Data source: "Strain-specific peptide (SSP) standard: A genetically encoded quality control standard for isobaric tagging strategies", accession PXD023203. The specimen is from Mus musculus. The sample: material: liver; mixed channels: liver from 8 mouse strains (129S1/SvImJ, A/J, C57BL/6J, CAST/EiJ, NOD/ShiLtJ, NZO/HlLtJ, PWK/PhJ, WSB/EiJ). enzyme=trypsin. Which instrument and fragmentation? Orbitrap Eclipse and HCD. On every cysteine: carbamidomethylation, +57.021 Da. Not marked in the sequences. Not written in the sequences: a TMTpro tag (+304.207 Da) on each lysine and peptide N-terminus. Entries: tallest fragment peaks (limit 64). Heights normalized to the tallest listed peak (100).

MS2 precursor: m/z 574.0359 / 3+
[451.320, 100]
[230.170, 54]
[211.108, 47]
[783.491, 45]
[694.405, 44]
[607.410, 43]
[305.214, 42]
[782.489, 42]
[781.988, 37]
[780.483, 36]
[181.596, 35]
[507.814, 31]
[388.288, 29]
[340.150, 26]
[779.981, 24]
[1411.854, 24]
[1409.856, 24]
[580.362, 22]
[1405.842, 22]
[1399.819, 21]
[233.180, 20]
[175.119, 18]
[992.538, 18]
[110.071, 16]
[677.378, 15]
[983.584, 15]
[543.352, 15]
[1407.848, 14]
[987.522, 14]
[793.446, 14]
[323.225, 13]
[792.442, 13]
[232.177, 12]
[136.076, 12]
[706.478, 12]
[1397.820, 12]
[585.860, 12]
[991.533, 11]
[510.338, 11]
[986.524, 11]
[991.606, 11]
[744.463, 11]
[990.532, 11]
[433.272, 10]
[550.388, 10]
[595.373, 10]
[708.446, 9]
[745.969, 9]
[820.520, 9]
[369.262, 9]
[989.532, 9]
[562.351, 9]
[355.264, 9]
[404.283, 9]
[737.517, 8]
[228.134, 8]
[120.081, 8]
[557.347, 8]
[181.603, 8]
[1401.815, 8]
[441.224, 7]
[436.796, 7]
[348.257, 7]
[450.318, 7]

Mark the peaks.
451.320 y1 +K | 550.388 y2 +V | 607.410 y3 +G | 706.478 y4 +V | 820.520 y5 +N | 983.584 y6 +Y | 737.517 b1 +K | 369.262 b1^2 | 507.814 b3^2 +YN | 557.347 b4^2 +V | 585.860 b5^2 +G | 136.076 imm. Y | 305.214 intact tag

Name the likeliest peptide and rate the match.
KYNVGVK
How sure: 0.99

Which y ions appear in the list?
y1, y2, y3, y4, y5 and y6.

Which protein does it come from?
Isocitrate dehydrogenase [NADP] cytoplasmic (Idh1, O88844), residues 66 to 72.

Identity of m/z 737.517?
Peak at m/z 737.517, assigned b1: the first residue (K), charge 1+.

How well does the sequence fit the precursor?
m/z calculated: 574.0361. Resulting error: -0.4 ppm.